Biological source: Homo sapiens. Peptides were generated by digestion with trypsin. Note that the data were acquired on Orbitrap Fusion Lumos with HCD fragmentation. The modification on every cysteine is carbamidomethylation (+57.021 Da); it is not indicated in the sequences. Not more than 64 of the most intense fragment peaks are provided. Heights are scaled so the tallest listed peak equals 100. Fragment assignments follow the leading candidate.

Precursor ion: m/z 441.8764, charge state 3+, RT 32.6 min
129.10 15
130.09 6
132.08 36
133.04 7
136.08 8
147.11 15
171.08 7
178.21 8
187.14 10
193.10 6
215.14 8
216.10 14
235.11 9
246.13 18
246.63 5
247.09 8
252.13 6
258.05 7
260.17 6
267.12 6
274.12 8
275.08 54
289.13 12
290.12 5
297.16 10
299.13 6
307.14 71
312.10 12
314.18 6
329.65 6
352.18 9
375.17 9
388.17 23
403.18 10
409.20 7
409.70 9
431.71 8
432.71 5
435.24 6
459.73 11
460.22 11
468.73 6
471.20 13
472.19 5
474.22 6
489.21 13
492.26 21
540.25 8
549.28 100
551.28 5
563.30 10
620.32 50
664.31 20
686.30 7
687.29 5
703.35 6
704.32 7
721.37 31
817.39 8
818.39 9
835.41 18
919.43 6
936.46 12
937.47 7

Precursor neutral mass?
(m/z − 1.00728) × 3 = 1322.607 Da.

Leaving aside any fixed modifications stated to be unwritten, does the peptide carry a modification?
Yes, the following: a diglycine remnant of ubiquitin on K8.

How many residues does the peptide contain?
The peptide is 10 residues long.

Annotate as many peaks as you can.
| m/z | ion |
|---|---|
| 147.11 | y_1 |
| 307.14 | y_2 |
| 549.28 | y_3 |
| 620.32 | y_4 |
| 721.37 | y_5 |
| 835.41 | y_6 |
| 936.46 | y_7 |
| 468.73 | y_7++ |
| 275.08 | b_2 |
| 388.17 | b_3 |
| 489.21 | b_4 |
| 129.10 | y_1-H2O |
| 130.09 | y_1-NH3 |
| 289.13 | y_2-H2O |
| 290.12 | y_2-NH3 |
| 703.35 | y_5-H2O |
| 352.18 | y_5-H2O++ |
| 817.39 | y_6-H2O |
| 818.39 | y_6-NH3 |
| 409.20 | y_6-H2O++ |
| 919.43 | y_7-NH3 |
| 459.73 | y_7-H2O++ |
| 460.22 | y_7-NH3++ |
| 258.05 | b_2-NH3 |
| 471.20 | b_4-H2O |
| 686.30 | b_6-H2O |
| 247.09 | a_2 |
| 187.14 | internal LT-CO |
| 215.14 | internal LT |
| 216.10 | internal TN |
| 246.13 | internal CL-CO |
| 274.12 | internal CL |
| 314.18 | internal AK(gg) |
| 403.18 | internal K(gg)C |
| 474.22 | internal AK(gg)C |
| 133.04 | imm(C(cam)) |

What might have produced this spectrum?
{"NCLTNTAK(gg)CK": 0.99}

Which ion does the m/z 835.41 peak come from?
m/z 835.41 is y_6: the last 6 residues (NTAKCK), charge 1+.

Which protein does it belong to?
E3 ubiquitin-protein ligase RNF213 (RNF213, Q63HN8), residues 3364 to 3373.

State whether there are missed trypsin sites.
No, none.

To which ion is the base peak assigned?
Ion y_3 is the peak at m/z 549.28: the last 3 residues (KCK), charge 1+.